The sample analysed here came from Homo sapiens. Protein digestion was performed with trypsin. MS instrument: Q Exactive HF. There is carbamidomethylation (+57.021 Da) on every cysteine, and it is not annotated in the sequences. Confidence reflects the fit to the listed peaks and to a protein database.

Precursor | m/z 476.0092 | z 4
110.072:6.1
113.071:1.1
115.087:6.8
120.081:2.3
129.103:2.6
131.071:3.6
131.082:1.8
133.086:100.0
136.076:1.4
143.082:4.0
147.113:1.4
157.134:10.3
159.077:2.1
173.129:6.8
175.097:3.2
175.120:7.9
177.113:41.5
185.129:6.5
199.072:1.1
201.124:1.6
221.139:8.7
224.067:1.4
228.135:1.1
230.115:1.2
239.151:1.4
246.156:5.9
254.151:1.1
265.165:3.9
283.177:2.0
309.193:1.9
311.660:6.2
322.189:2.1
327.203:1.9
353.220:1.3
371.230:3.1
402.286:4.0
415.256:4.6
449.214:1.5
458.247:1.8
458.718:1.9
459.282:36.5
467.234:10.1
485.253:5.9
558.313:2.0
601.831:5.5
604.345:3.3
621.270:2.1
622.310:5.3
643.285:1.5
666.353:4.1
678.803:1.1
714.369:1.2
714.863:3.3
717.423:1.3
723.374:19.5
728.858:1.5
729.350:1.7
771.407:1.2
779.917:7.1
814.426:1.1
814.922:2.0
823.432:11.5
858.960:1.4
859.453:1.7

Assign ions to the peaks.
175.120,y1 +R
402.286,y3 +KV
604.345,y5 +SD
717.423,y6 +L
601.831,y10++
666.353,y11++ +E
723.374,y12++ +N
779.917,y13++ +L
823.432,y14++ +S
858.960,y15++ +A
185.129,b2 +LA
814.426,b15++
714.369,y12-H2O++
714.863,y12-NH3++
771.407,y13-NH3++
814.922,y14-NH3++
157.134,a2
230.115,internal AAS
859.453,y15++ M+1

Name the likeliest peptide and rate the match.
LAASLNEARQ(+0.98)ELSDKVR (prob. 95%)

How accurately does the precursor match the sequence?
The error is +3.3 ppm, given a calculated m/z of 476.0076.